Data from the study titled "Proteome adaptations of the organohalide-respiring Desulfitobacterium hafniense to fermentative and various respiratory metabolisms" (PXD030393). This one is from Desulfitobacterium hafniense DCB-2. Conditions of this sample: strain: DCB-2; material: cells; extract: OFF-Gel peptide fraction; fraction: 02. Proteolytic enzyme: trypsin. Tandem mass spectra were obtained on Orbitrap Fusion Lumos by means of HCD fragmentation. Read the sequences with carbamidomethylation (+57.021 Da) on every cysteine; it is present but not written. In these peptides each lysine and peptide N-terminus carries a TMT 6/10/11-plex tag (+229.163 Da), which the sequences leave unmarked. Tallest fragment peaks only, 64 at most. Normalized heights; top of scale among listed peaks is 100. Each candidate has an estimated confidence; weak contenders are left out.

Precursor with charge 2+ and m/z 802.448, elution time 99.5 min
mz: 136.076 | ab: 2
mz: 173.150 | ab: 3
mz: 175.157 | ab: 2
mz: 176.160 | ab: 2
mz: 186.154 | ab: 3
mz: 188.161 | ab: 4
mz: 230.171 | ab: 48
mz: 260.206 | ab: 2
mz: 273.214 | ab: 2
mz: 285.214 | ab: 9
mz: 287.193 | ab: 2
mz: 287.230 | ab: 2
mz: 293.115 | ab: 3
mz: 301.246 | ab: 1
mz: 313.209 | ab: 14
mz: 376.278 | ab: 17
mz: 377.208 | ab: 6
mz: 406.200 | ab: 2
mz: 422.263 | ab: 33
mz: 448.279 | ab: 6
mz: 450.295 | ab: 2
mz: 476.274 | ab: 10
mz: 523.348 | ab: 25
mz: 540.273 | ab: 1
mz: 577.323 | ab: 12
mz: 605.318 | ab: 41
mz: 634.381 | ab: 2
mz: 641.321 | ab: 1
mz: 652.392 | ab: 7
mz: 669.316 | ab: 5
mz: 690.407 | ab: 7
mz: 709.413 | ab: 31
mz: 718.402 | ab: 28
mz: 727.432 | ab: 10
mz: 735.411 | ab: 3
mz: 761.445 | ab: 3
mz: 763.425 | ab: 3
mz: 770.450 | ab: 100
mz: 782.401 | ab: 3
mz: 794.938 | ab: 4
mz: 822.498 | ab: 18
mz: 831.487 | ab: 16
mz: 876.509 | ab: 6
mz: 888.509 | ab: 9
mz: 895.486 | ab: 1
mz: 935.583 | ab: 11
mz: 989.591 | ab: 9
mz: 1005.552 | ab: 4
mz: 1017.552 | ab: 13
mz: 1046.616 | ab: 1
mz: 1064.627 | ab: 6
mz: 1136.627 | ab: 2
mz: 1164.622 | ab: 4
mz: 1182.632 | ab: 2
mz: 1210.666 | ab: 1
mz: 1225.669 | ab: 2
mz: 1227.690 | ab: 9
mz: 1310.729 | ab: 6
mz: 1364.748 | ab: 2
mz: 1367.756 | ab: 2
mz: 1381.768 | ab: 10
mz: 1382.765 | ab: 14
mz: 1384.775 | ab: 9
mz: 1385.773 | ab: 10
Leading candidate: M[Oxidation]YELLGEFK (confidence 99%)
Explained intensity: 67%; Bond coverage: 8 of 8; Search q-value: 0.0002; Protein: 2-hydroxyglutaryl-CoA dehydratase D-component (Dhaf_3912, B8FSD9); Residues: 113-121; Protein's organism: Desulfitobacterium hafniense
Ions assigned: 136.08 = imm. Y | 230.17 = intact tag | 376.28 = y1 | 377.21 = b1 | 406.20 = internal YEL | 476.27 = b2-CH4SO | 523.35 = y2 | 540.27 = b2 | 605.32 = b3-CH4SO | 634.38 = y3-H2O | 641.32 = a3 | 652.39 = y3 | 669.32 = b3 | 709.41 = y4 | 718.40 = b4-CH4SO | 770.45 = parent-CH4SO^2+ | 782.40 = b4 | 822.50 = y5 | 831.49 = b5-CH4SO | 888.51 = b6-CH4SO | 895.49 = b5 | 935.58 = y6 | 1017.55 = b7-CH4SO | 1046.62 = y7-H2O | 1064.63 = y7 | 1164.62 = b8-CH4SO | 1210.67 = y8-NH3 | 1227.69 = y8